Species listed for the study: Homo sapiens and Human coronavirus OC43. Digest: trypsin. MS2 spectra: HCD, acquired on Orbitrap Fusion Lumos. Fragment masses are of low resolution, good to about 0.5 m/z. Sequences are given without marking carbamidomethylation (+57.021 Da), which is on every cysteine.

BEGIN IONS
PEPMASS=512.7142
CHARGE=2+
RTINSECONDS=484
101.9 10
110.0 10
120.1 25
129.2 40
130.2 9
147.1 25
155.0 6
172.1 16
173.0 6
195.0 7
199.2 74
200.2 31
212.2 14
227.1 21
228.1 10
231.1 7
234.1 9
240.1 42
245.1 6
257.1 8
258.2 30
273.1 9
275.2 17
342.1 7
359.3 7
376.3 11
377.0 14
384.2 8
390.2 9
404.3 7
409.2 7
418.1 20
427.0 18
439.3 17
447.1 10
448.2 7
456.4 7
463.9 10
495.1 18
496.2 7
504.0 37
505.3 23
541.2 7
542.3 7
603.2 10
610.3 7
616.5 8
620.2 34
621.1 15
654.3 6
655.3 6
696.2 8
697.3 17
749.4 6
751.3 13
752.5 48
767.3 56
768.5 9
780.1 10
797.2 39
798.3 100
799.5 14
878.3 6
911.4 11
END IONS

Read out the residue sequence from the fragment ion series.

The precursor m/z of 512.7142 at charge 2+ translates to a neutral mass of 1023.414 Da.

y series, read from the C-terminus, beginning at water plus a proton (19.018):
y1 147.1: +128.1 = K/Q
y2 275.2: +128.1 = K/Q
y3 390.2: +115.0 = D
y4 505.3: +115.1 = D
y5 620.2: +114.9 = D
y6 767.3: +147.1 = F
Delta (MH+ - last y): 257.1 = a gap (could be A + W, or C(+57.02) + P, or E + K/Q, or R + T, in either order)

That gives {257.1}FDDD(K/Q)(K/Q); these steps do not settle the rest.

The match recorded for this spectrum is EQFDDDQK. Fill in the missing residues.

EQ accounts for the 257.1 gap (calc. 257.101).
The whole peptide comes to 1023.415 Da, against 1023.414 measured.

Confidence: firm
What each peak is:
147.1	y1
275.2	y2
390.2	y3
505.3	y4
620.2	y5
767.3	y6
384.2	y6^2+
258.2	b2
129.2	y1-H2O
257.1	y2-H2O
749.4	y6-H2O
240.1	b2-H2O
504.0	precursor-H2O^2+
120.1	Imm-F
621.1	y5 iso1
768.5	y6 iso1